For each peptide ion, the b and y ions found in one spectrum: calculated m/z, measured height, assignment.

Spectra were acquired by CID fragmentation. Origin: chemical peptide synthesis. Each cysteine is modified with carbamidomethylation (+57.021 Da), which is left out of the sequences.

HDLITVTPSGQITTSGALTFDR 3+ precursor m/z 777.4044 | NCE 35
[253.09, 21] (b_2)
[290.15, 84] (y_2)
[390.72, 21] (b_7++)
[437.21, 442] (y_3)
[479.26, 105] (b_4)
[484.25, 21] (y_9++)
[511.27, 32] (b_10++)
[534.77, 42] (y_10++)
[538.26, 778] (y_4)
[575.30, 42] (b_11++)
[580.31, 42] (b_5)
[591.31, 53] (y_11++)
[631.84, 494] (b_12++)
[651.35, 358] (y_5)
[655.34, 32] (y_12++)
[679.38, 400] (b_6)
[682.36, 242] (b_13++)
[683.85, 84] (y_13++)
[722.38, 242] (y_6)
[732.89, 95] (b_14++)
[780.43, 74] (b_7)
[804.92, 95] (b_16++)
[826.42, 473] (y_16++)
[840.43, 431] (b_17++)
[866.44, 347] (y_8)
[875.95, 53] (y_17++)
[896.98, 999] (b_18++)
[926.48, 105] (y_18++)
[947.50, 662] (b_19++)
[964.51, 53] (b_9)
[967.48, 242] (y_9)
[983.02, 42] (y_19++)
[1021.53, 179] (b_10)
[1039.56, 21] (y_20++)
[1068.53, 452] (y_10)
[1078.55, 95] (b_21++)
[1149.59, 105] (b_11)
[1181.62, 74] (y_11)
[1262.67, 74] (b_12)
[1309.67, 21] (y_12)
[1363.72, 21] (b_13)
[1366.70, 11] (y_13)

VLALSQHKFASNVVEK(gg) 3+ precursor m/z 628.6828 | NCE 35
[213.16, 140] (b_2)
[245.14, 30] (y_3++)
[261.16, 250] (y_1)
[284.20, 100] (b_3)
[294.67, 20] (y_4++)
[351.69, 30] (y_5++)
[375.22, 20] (b_7++)
[390.20, 160] (y_2)
[395.21, 20] (y_6++)
[397.28, 70] (b_4)
[430.73, 40] (y_7++)
[439.27, 80] (b_8++)
[484.31, 50] (b_5)
[489.27, 170] (y_3)
[504.26, 60] (y_8++)
[512.80, 90] (b_9++)
[548.32, 130] (b_10++)
[568.31, 60] (y_9++)
[588.34, 70] (y_4)
[591.84, 180] (b_11++)
[612.37, 110] (b_6)
[636.84, 30] (y_10++)
[648.86, 70] (b_12++)
[698.39, 390] (b_13++)
[700.87, 50] (y_11++)
[702.38, 30] (y_5)
[744.38, 240] (y_12++)
[747.92, 569] (b_14++)
[749.43, 80] (b_7)
[789.41, 120] (y_6)
[800.93, 320] (y_13++)
[812.45, 999] (b_15++)
[836.44, 749] (y_14++)
[860.45, 90] (y_7)
[877.53, 60] (b_8)
[892.99, 140] (y_15++)
[1007.52, 40] (y_8)
[1024.59, 20] (b_9)
[1095.63, 20] (b_10)

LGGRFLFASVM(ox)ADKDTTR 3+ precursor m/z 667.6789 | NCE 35
[310.67, 285] (y_5++)
[377.21, 856] (y_3)
[403.70, 143] (y_7++)
[477.22, 428] (y_8++)
[492.24, 571] (y_4)
[526.76, 285] (y_9++)
[570.27, 285] (y_10++)
[605.79, 143] (y_11++)
[620.34, 571] (y_5)
[644.39, 285] (b_6)
[735.36, 571] (y_6)
[791.46, 428] (b_7)
[806.40, 999] (y_7)
[812.91, 714] (b_15++)
[862.49, 571] (b_8)
[863.44, 285] (b_16++)
[949.53, 571] (b_9)
[953.44, 714] (y_8)
[1048.59, 571] (b_10)